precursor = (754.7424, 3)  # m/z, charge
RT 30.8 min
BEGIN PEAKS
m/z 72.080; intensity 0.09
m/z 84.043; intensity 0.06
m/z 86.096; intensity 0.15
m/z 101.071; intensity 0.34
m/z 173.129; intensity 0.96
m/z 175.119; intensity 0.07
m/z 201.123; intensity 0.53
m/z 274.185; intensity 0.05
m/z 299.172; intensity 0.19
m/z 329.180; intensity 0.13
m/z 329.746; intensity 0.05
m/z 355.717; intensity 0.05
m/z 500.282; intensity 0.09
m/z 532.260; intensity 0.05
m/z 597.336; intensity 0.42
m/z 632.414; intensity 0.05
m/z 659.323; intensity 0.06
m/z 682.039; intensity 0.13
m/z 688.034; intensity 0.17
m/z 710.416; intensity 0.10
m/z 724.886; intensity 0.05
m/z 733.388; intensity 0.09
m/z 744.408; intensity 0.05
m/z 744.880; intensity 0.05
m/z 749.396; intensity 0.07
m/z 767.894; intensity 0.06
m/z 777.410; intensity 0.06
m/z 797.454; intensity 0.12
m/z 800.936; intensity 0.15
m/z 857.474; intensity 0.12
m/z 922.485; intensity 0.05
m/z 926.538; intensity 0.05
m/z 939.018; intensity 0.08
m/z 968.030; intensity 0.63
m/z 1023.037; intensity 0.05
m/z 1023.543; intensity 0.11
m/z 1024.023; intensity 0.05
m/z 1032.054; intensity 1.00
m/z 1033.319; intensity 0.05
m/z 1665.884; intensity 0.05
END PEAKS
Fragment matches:
175.12 → y1 +R
274.19 → y2 +V
500.28 → y4 +PE
597.34 → y5 +P
299.17 → y5^2+
710.42 → y6 +L
355.72 → y6^2+
797.45 → y7 +S
744.41 → y13^2+
800.94 → y14^2+ +I
857.47 → y15^2+ +L
939.02 → y16^2+ +Y
688.03 → y18^3+ +QG
201.12 → b2 +TV
329.18 → b3 +Q
1665.88 → b15
1023.04 → y18-NH3^2+
173.13 → a2
72.08 → imm(V)
84.04 → imm(E-H2O)
86.10 → imm(L/I)
101.07 → imm(Q)
1023.54 → y18-NH3^2+ isotope
Proposed peptide: TVQGYLIQILADQSLPPEVR + a sodium ion in place of a proton (+21.982 Da) (site open) (0.90)
Measured neutral mass: 2261.205 Da

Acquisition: The proteins underwent trypsin digestion. Fragmentation = CID.